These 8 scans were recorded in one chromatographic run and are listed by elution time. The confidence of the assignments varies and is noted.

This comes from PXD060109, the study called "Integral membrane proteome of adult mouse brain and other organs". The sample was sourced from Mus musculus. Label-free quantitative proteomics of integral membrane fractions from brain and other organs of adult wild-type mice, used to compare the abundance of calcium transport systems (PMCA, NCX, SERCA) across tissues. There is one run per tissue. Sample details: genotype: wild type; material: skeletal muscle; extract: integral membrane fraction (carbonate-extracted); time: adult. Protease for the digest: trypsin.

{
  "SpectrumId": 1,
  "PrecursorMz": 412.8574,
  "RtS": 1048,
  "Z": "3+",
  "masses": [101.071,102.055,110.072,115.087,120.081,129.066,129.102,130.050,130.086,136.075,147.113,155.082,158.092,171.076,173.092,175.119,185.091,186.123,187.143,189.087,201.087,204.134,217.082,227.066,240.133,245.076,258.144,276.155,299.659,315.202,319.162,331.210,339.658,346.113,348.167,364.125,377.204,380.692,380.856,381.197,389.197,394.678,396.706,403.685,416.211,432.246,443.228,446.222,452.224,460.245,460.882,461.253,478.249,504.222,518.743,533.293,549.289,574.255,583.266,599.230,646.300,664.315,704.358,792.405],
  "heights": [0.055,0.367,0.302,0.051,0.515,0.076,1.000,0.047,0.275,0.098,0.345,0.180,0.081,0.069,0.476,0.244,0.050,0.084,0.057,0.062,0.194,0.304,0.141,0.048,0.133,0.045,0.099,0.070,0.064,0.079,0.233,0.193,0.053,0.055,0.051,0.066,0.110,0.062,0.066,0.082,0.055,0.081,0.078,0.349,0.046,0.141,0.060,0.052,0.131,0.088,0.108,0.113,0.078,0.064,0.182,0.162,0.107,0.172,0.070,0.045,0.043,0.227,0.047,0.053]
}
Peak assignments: y1 (147.113), y2 (276.155), y3 (377.204), y4 (478.249), y5 (549.289), y6 (664.315), y7 (792.405), y7++ (396.706), y9++ (518.743), y10++ (583.266), b2 (201.087), y1-H2O (129.102), y1-NH3 (130.086), y2-H2O (258.144), y4-H2O (460.245), y6-H2O (646.300), y8-H2O++ (452.224), y10-H2O++ (574.255), a2 (173.092), internal-KDAT (416.211), Imm-E (102.055)
Putative peptide: AEN[Deamidated]EKDATTEK
Chance of being right: 95%

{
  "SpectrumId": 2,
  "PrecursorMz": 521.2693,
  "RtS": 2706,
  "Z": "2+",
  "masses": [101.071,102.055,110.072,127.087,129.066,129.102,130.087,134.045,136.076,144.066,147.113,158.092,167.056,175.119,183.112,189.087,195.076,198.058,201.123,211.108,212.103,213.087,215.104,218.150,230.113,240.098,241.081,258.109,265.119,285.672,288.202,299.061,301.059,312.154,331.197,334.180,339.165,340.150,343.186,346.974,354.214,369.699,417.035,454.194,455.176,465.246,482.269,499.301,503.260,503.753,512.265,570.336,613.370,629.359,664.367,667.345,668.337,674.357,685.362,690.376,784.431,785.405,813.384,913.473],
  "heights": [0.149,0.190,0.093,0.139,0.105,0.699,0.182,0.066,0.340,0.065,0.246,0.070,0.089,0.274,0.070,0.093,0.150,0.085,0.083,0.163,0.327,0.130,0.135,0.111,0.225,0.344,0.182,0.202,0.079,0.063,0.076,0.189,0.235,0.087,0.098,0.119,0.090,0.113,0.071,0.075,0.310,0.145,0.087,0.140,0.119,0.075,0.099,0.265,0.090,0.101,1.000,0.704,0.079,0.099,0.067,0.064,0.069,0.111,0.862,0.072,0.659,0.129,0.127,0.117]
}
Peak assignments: y1 (175.119), y2 (288.202), y6 (685.362), y6++ (343.186), y7 (784.431), y8 (913.473), b2 (258.109), y1-NH3 (158.092), y6-H2O (667.345), y6-NH3 (668.337), y6-H2O++ (334.180), b2-H2O (240.098), b2-NH3 (241.081), b3-H2O (339.165), b3-NH3 (340.150), a1 (101.071), a2 (230.113), parent-H2O++ (512.265), internal-D[Dehydrated]TL (312.154), Imm-E (102.055)
Putative peptide: QEVAQD[Dehydrated]TLR
Chance of being right: 50%
Other contenders: QEVAQDT[Dehydrated]LR (prob. 35%)

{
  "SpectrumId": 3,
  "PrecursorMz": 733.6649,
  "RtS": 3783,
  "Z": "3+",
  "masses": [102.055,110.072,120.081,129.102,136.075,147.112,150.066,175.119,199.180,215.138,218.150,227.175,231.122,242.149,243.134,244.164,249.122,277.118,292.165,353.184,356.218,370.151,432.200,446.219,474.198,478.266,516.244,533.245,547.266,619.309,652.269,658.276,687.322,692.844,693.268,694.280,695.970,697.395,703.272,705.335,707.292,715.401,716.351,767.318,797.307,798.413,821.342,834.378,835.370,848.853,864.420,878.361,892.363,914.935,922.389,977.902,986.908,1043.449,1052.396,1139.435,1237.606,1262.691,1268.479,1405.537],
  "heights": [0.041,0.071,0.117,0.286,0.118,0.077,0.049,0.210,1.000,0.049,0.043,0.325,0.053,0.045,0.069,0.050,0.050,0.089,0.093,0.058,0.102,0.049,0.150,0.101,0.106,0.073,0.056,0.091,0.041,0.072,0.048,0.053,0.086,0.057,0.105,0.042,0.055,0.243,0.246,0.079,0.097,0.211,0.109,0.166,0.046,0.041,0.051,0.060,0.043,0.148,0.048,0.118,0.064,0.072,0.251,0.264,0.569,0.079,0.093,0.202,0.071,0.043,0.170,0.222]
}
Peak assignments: y1 (175.119), y3 (446.219), y4 (547.266), y5 (707.292), y7 (892.363), y8 (1052.396), y9 (1139.435), y10 (1268.479), y11 (1405.537), y11++ (703.272), y12++ (767.318), y13++ (848.853), y14++ (922.389), y15++ (986.908), y15+++ (658.276), y16++ (1043.449), y16+++ (695.970), b2 (227.175), b3 (356.218), y15-H2O++ (977.902), a2 (199.180), internal-IE-CO (215.138), internal-IE (243.134), internal-EF-CO (249.122), internal-EF (277.118), internal-YK (292.165), Imm-E (102.055), Imm-H (110.072), Imm-F (120.081), Imm-Y (136.075)
Putative peptide: LIEFYKHESC[Carbamidomethyl]GQC[Carbamidomethyl]TPC[Propionamide]R
Chance of being right: 75%

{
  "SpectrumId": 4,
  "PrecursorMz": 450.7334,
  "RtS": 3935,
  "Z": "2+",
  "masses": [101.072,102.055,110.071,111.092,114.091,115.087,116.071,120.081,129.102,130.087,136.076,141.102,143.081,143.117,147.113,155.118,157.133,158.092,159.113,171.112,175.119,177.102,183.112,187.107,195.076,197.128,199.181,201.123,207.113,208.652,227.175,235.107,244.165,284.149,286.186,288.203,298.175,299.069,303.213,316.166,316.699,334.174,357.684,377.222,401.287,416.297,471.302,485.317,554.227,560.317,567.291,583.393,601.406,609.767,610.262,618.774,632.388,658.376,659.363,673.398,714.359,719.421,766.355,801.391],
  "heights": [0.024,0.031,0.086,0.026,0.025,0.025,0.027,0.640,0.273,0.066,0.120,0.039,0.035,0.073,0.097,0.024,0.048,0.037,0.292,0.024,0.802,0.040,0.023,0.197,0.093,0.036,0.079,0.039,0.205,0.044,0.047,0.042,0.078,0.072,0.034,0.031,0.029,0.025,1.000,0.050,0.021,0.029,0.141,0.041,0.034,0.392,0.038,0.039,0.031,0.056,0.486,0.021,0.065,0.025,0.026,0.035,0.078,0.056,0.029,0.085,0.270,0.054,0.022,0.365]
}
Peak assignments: y1 (175.119), y2 (303.213), y3 (416.297), y4 (567.291), y4++ (284.149), y5 (714.359), y5++ (357.684), y6 (801.391), b2 (187.107), b3 (334.174), y1-NH3 (158.092), y2-NH3 (286.186), b3-H2O (316.166), a2 (159.113), internal-SF-CO (207.113), internal-SF (235.107), internal-FC[Trioxidation] (299.069), Imm-F (120.081)
Putative peptide: VSFC[Trioxidation]LKR
Chance of being right: 90%

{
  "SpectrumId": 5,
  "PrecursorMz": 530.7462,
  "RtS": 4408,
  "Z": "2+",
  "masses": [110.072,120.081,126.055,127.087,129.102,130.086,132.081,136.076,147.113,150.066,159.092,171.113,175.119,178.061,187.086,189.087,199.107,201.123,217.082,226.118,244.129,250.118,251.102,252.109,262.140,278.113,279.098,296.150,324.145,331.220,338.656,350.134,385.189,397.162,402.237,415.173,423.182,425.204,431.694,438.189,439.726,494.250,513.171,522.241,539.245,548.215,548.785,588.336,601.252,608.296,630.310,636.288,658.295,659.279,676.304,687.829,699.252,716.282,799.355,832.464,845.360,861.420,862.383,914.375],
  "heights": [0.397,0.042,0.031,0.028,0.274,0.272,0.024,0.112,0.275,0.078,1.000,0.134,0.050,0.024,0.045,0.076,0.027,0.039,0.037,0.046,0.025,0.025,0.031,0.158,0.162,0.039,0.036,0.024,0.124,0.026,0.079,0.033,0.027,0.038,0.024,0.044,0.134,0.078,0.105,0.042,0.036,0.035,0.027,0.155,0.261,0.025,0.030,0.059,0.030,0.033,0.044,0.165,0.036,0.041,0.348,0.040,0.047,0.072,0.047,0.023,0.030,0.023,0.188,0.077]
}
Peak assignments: y1 (147.113), y2 (262.140), y3 (425.204), y4 (539.245), y5 (676.304), y5++ (338.656), y6 (862.383), y6++ (431.694), b2 (199.107), b3 (385.189), b4 (522.241), b5 (636.288), b6 (799.355), b7 (914.375), y1-H2O (129.102), y1-NH3 (130.086), y2-H2O (244.129), y5-H2O (658.295), y5-NH3 (659.279), y6-NH3 (845.360), y6-NH3++ (423.182), a2 (171.113), a4 (494.250), a5 (608.296), internal-NY-CO (250.118), internal-YD-CO (251.102), internal-HN (252.109), internal-NY (278.113), internal-YD (279.098), internal-WH-CO (296.150), internal-WH (324.145), internal-HNY (415.173), internal-WHN (438.189), internal-WHNY (601.252), Imm-H (110.072), Imm-Y (136.076), Imm-W (159.092)
Putative peptide: [Formyl]-GIWHNYDK
Chance of being right: 85%

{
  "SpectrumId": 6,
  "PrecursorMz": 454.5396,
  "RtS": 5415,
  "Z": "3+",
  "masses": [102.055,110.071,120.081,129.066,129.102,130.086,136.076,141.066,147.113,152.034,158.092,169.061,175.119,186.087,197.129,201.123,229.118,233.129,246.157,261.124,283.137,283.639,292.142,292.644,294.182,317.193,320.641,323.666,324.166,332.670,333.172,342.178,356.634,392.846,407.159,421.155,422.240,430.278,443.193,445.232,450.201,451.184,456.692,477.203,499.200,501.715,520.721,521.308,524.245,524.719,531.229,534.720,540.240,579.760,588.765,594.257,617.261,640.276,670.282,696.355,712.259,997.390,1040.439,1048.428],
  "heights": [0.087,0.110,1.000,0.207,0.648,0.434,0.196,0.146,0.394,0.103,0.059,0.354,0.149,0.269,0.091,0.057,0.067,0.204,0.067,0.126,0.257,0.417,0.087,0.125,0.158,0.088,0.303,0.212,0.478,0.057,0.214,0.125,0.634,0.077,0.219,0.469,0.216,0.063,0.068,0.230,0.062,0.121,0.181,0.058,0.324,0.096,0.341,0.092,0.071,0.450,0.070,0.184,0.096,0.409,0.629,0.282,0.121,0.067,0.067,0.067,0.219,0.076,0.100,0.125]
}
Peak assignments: y1 (147.113), y2 (294.182), y4 (422.240), y5 (521.308), y9++ (540.240), y10++ (588.765), y10+++ (392.846), b2 (186.087), b3 (283.137), b6 (712.259), b9 (997.390), y1-H2O (129.102), y1-NH3 (130.086), y9-H2O++ (531.229), y10-H2O++ (579.760), b2-NH3 (169.061), a2 (158.092), Imm-E (102.055), Imm-F (120.081), Imm-Y (136.076)
Putative peptide: GQPYIDEVGAFK with a calcium ion in place of two protons (+37.947 Da) (unlocalised)
Chance of being right: 90%

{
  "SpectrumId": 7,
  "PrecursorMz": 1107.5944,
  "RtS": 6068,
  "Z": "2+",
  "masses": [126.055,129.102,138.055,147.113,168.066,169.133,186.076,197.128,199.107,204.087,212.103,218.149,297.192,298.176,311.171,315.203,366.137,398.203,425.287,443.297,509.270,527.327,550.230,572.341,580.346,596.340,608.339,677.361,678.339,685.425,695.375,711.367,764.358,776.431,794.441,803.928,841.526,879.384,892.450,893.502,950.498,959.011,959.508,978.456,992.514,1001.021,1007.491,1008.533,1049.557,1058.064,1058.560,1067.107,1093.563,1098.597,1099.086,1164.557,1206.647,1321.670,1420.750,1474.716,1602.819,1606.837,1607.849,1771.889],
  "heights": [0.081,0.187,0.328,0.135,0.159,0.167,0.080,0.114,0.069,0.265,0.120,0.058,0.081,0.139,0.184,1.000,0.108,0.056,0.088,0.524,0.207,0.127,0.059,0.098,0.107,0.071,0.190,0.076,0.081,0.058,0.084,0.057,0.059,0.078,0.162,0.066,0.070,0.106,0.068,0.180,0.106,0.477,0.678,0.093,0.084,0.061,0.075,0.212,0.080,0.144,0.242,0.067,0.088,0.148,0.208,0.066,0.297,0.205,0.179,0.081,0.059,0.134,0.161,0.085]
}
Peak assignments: y1 (147.113), y2 (218.149), y3 (315.203), y4 (443.297), y5 (572.341), y6 (685.425), y7 (841.526), y8 (992.514), y9 (1093.563), y10 (1206.647), y11 (1321.670), y12 (1420.750), y14 (1606.837), y14++ (803.928), y17++ (959.011), y19++ (1058.064), b2 (197.128), b3 (298.176), b5 (509.270), b6 (608.339), b7 (695.375), b8 (794.441), b9 (893.502), b10 (1008.533), b16 (1771.889), b17++ (950.498), y1-H2O (129.102), y3-H2O (297.192), y4-H2O (425.287), y18-NH3++ (1001.021), y19-NH3++ (1049.557), b7-H2O (677.361), b7-NH3 (678.339), b8-H2O (776.431), a2 (169.133), a6 (580.346), parent-H2O++ (1098.597), parent-NH3++ (1099.086), internal-PT (199.107), internal-PN (212.103), internal-PNV (311.171), internal-PNVS (398.203), internal-RLEK (527.327), internal-C[Trioxidation]RLE (550.230), internal-PNVSVV (596.340), y17++ iso1 (959.508), y19++ iso1 (1058.560), y14 iso1 (1607.849)
Putative peptide: VPTPNVSVVDLTC[Trioxidation]RLEKPAK
Chance of being right: 90%

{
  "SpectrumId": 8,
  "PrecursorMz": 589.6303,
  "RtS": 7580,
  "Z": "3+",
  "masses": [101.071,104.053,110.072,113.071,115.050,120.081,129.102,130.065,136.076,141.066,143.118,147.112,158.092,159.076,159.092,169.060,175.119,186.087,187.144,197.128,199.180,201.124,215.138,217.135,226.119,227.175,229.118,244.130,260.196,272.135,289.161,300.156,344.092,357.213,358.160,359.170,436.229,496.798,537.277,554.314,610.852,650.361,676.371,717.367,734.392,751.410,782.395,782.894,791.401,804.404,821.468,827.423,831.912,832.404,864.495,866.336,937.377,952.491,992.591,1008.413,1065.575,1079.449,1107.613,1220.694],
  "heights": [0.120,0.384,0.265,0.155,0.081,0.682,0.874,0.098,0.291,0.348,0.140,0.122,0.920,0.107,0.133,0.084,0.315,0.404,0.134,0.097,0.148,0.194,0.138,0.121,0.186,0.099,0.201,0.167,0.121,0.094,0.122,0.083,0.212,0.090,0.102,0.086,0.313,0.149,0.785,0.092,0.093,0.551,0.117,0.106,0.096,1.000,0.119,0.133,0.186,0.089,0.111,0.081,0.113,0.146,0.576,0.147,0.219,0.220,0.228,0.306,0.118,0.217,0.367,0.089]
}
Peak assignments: y1 (175.119), y2 (289.161), y3 (436.229), y4 (537.277), y5 (650.361), y6 (751.410), y7 (864.495), y8 (992.591), y8++ (496.798), y9 (1107.613), y9++ (554.314), y10 (1220.694), y10++ (610.852), y11++ (676.371), y13++ (791.401), b2 (186.087), y2-NH3 (272.135), y13-H2O++ (782.395), y13-NH3++ (782.894), b2-NH3 (169.060), a2 (158.092), internal-LT-CO (187.144), internal-LT-H2O (197.128), internal-ID-CO (201.124), internal-LT (215.138), internal-ID (229.118), internal-DK (244.130), internal-IDK (357.213), Imm-M (104.053), Imm-F (120.081)
Putative peptide: NAS[Formyl]DMIDKLTLTFNR
Chance of being right: 90%